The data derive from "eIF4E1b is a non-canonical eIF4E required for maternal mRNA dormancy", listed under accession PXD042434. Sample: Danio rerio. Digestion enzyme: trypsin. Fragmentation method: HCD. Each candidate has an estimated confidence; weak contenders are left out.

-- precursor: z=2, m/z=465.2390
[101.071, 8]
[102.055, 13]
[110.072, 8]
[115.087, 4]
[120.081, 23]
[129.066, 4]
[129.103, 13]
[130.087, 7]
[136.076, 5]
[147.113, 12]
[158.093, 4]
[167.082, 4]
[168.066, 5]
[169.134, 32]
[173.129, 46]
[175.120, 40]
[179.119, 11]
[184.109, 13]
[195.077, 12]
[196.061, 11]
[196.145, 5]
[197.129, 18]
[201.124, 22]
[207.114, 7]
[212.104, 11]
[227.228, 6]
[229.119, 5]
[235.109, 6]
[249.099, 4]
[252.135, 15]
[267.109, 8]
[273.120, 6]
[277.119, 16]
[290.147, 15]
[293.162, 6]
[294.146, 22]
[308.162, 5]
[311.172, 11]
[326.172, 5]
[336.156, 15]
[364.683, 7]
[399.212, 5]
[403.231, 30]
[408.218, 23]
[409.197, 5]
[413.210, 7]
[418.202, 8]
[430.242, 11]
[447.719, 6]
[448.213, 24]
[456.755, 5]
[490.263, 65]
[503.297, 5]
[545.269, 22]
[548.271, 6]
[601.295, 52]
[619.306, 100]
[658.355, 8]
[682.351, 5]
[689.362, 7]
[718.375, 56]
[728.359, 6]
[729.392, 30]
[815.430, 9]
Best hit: NPVESLDR
ID confidence: 0.99
Molecular formula: C38H64N12O15; Error: +2.2 ppm; Matched intensity: 64%; Bond coverage: 7 of 7; Species: Danio rerio
Peak identities:
[101.071, 8] [?]
[102.055, 13] [imm(E)]
[110.072, 8] [?]
[115.087, 4] [?]
[120.081, 23] [?]
[129.066, 4] [?]
[129.103, 13] [?]
[130.087, 7] [?]
[136.076, 5] [?]
[147.113, 12] [?]
[158.093, 4] [y1-NH3]
[167.082, 4] [?]
[168.066, 5] [?]
[169.134, 32] [int PV-CO]
[173.129, 46] [int SL-CO]
[175.120, 40] [y1]
[179.119, 11] [?]
[184.109, 13] [a2]
[195.077, 12] [b2-NH3]
[196.061, 11] [?]
[196.145, 5] [?]
[197.129, 18] [int PV]
[201.124, 22] [int SL]
[207.114, 7] [?]
[212.104, 11] [b2]
[227.228, 6] [?]
[229.119, 5] [int VE]
[235.109, 6] [?]
[249.099, 4] [?]
[252.135, 15] [?]
[267.109, 8] [?]
[273.120, 6] [y2-NH3]
[277.119, 16] [?]
[290.147, 15] [y2]
[293.162, 6] [b3-H2O]
[294.146, 22] [b3-NH3]
[308.162, 5] [int PVE-H2O]
[311.172, 11] [b3]
[326.172, 5] [int PVE]
[336.156, 15] [?]
[364.683, 7] [?]
[399.212, 5] [y7-H2O++]
[403.231, 30] [y3]
[408.218, 23] [y7++]
[409.197, 5] [?]
[413.210, 7] [?]
[418.202, 8] [?]
[430.242, 11] [?]
[447.719, 6] [?]
[448.213, 24] [?]
[456.755, 5] [?]
[490.263, 65] [y4]
[503.297, 5] [?]
[545.269, 22] [?]
[548.271, 6] [?]
[601.295, 52] [y5-H2O]
[619.306, 100] [y5]
[658.355, 8] [?]
[682.351, 5] [?]
[689.362, 7] [?]
[718.375, 56] [y6]
[728.359, 6] [?]
[729.392, 30] [?]
[815.430, 9] [y7]